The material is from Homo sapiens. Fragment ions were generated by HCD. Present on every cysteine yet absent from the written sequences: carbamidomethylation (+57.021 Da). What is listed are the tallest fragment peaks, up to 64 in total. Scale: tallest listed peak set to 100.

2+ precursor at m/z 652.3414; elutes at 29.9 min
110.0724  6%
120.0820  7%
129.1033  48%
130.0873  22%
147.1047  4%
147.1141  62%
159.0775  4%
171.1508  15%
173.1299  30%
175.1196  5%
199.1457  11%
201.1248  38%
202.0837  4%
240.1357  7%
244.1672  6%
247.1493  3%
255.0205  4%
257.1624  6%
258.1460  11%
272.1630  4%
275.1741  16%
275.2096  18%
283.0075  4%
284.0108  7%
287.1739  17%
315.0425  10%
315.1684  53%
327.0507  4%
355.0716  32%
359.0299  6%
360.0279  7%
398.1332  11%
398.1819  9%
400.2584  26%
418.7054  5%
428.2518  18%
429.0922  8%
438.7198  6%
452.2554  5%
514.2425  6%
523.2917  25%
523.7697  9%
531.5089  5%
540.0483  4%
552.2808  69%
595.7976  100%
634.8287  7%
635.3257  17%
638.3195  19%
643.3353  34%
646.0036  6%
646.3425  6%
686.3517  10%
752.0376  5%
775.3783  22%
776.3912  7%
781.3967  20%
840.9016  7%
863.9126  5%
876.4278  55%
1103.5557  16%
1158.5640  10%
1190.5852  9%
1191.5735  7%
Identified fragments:
y1 +K: 147.11
y2 +Q: 275.17
y4 +TF: 523.29
y5 +D: 638.32
y6 +H: 775.38
y7 +T: 876.43
y7(2+): 438.72
y9(2+) +GI: 523.77
y10 +G: 1103.56
y10(2+): 552.28
y11 +S: 1190.59
y11(2+): 595.80
b2 +IS: 201.12
b3 +G: 258.15
b4 +G: 315.17
b5 +I: 428.25
b8 +THD: 781.40
y1-18: 129.10
y1-17: 130.09
y2-18: 257.16
b3-18: 240.14
a2: 173.13
a4: 287.17
a5: 400.26
prec-18(2+): 643.34
int SGG: 202.08
int GIT: 272.16
H immonium: 110.07
F immonium: 120.08
Candidate sequences:
- ISGGITHDTFQK | 0.99
Modified residues: none | Calculated mass: 1302.6568 Da | Cleavages seen: 10 of 11 | From protein: Kelch-like protein 13 (KLHL13, Q9P2N7) | Species: Homo sapiens | Order not fixed by the main ion series: T9-F10